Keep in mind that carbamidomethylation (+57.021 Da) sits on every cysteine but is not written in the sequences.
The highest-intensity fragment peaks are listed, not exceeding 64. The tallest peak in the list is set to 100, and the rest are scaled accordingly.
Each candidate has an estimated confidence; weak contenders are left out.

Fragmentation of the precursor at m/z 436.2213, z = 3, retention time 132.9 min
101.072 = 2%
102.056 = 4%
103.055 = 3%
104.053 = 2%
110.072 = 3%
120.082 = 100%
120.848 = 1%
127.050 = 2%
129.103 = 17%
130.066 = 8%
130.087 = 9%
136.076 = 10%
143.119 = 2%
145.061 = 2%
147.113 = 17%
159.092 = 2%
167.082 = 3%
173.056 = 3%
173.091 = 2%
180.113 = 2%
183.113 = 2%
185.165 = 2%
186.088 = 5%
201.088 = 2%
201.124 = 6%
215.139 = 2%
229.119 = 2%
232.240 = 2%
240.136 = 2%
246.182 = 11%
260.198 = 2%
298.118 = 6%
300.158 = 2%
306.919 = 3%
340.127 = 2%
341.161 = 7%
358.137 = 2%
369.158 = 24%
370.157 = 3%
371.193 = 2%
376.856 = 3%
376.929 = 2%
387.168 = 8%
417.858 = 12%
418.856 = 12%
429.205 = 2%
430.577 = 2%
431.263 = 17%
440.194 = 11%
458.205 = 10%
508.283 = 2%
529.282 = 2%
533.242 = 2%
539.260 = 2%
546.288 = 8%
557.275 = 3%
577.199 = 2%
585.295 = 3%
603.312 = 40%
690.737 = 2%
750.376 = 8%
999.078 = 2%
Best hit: EWAAVFGDGQVK (confidence 99%)
Mods: none | Molecular formula: C60H87N15O18 | Precursor error: +5.1 ppm | Intensity explained: 72% | Cleavages seen: 8 of 11 | Protein match: Islet cell autoantigen 1 (ICA1, Q05084) | Location: 393-404
Annotation: imm Q at 101.072, a1 at 102.056, imm F at 120.082, y1-H2O at 129.103, y1-NH3 at 130.087, internal-GD-CO at 145.061, y1 at 147.113, imm W at 159.092, internal-GD at 173.056, internal-GQ at 186.088, y2 at 246.182, b2-H2O at 298.118, internal-GDGQ at 358.137, b3-H2O at 369.158, b3 at 387.168, y4 at 431.263, b4-H2O at 440.194, b4 at 458.205, a5 at 529.282, b5-H2O at 539.260, y5 at 546.288, b5 at 557.275, y6-H2O at 585.295, y6 at 603.312, y7 at 750.376

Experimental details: The sample analysed here came from Homo sapiens. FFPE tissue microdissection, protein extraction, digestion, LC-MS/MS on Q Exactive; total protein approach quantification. The peptides result from digestion with trypsin. MS2 fragmentation method: HCD.